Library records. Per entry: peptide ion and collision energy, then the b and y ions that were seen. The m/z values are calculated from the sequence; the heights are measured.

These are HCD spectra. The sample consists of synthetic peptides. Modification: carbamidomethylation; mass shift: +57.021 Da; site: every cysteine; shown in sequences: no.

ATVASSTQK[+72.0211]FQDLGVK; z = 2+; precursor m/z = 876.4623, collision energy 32
<pre>
147.113 / 59 y1
173.092 / 51 b2
246.181 / 14 y2
272.160 / 96 b3
303.203 / 82 y3
343.198 / 52 b4
416.287 / 52 y4
430.230 / 26 b5
503.782 / 2 y8^2+
517.262 / 11 b6
531.314 / 40 y5
567.811 / 4 y9^2+
618.335 / 17 y10^2+
659.372 / 48 y6
705.367 / 4 y12^2+
740.886 / 3 y13^2+
746.368 / 9 b8
790.420 / 1 y14^2+
806.441 / 100 y7
946.484 / 2 b9
1006.557 / 69 y8
1093.552 / 1 b10
1134.615 / 38 y9
1235.663 / 44 y10
1322.695 / 47 y11
1336.638 / 2 b12
1409.727 / 61 y12
1449.722 / 1 b13
1480.764 / 29 y13
1579.833 / 7 y14
</pre>

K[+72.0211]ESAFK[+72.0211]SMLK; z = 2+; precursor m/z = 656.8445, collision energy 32
<pre>
147.113 / 31 y1
260.197 / 16 y2
330.166 / 47 b2
391.237 / 11 y3
413.231 / 2 y6^2+
417.198 / 29 b3
418.213 / 7 b6^2+
461.729 / 2 b7^2+
478.269 / 32 y4
488.235 / 10 b4
492.265 / 1 y8^2+
527.250 / 1 b8^2+
635.304 / 3 b5
678.385 / 16 y5
825.454 / 25 y6
896.491 / 23 y7
922.452 / 2 b7
983.523 / 100 y8
1053.492 / 1 b8
1112.566 / 24 y9
</pre>

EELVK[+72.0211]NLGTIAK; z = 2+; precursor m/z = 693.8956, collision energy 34
<pre>
147.113 / 19 y1
218.150 / 24 y2
259.092 / 77 b2
331.234 / 11 y3
372.177 / 31 b3
432.282 / 11 y4
458.777 / 8 y8^2+
471.245 / 2 b4
489.303 / 35 y5
508.311 / 8 y9^2+
564.853 / 2 y10^2+
602.387 / 22 y6
716.430 / 68 y7
916.546 / 100 y8
1015.615 / 44 y9
1128.699 / 20 y10
</pre>

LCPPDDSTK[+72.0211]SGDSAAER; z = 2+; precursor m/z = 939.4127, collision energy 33
<pre>
175.119 / 5 y1
375.199 / 1 y3
446.236 / 2 y4
533.268 / 10 y5
705.316 / 4 y7
754.329 / 12 y14^2+
792.348 / 9 y8
802.855 / 100 y15^2+
992.464 / 5 y9
1086.477 / 2 b9
1093.512 / 4 y10
1180.544 / 7 y11
1295.571 / 3 y12
1410.598 / 4 y13
1507.651 / 6 y14
1604.703 / 12 y15
</pre>

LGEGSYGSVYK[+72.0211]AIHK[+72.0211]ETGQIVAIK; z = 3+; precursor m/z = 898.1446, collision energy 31
<pre>
147.113 / 44 y1
171.113 / 94 b2
260.197 / 35 y2
300.155 / 32 b3
331.234 / 46 y3
357.177 / 18 b4
415.261 / 1 y8^2+
430.302 / 25 y4
444.209 / 9 b5
543.386 / 9 y5
579.840 / 1 y10^2+
648.370 / 20 y11^2+
664.294 / 1 b7
671.445 / 1 y6
704.912 / 5 y12^2+
728.466 / 9 y7
740.430 / 22 y13^2+
751.326 / 1 b8
829.514 / 9 y8
840.488 / 23 y14^2+
850.394 / 2 b9
922.020 / 42 y15^2+
932.460 / 1 b16^2+
958.557 / 18 y9
971.554 / 24 y16^2+
982.984 / 3 b17^2+
1011.494 / 3 b18^2+
1013.457 / 1 b10
1015.070 / 27 y17^2+
1043.581 / 100 y18^2+
1075.524 / 10 b19^2+
1125.112 / 37 y19^2+
1132.066 / 3 b20^2+
1158.673 / 22 y10
1168.628 / 25 y20^2+
1197.139 / 25 y21^2+
1213.573 / 1 b11
1261.661 / 2 y22^2+
1273.661 / 4 b23^2+
1284.611 / 1 b12
1290.171 / 14 y23^2+
1295.732 / 39 y11
1397.695 / 1 b13
1408.816 / 9 y12
1479.853 / 9 y13
1679.969 / 5 y14
1843.032 / 2 y15
</pre>

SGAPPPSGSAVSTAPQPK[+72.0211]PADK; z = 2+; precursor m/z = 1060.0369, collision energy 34
<pre>
147.113 / 5 y1
216.098 / 7 b3
262.140 / 9 y2
313.151 / 12 b4
333.177 / 4 y3
410.203 / 9 b5
430.230 / 85 y4
594.288 / 4 b7
727.398 / 45 y6
855.439 / 7 y17^2+
903.965 / 62 y18^2+
908.447 / 5 b11
952.492 / 100 y19^2+
952.510 / 100 y8
1023.547 / 14 y9
1124.595 / 7 y10
1167.564 / 5 b14
1211.627 / 15 y11
1310.695 / 6 y12
1468.764 / 5 y14
1525.786 / 6 y15
1709.870 / 16 y17
1806.923 / 15 y18
</pre>

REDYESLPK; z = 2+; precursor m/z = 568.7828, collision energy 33
<pre>
147.113 / 15 y1
244.166 / 100 y2
286.151 / 1 b2
347.146 / 1 b5^2+
357.250 / 2 y3
390.662 / 2 b6^2+
401.178 / 12 b3
444.282 / 4 y4
564.241 / 6 b4
573.324 / 1 y5
693.284 / 17 b5
736.388 / 2 y6
780.316 / 47 b6
851.415 / 1 y7
893.400 / 67 b7
980.457 / 1 y8
990.453 / 1 b8
</pre>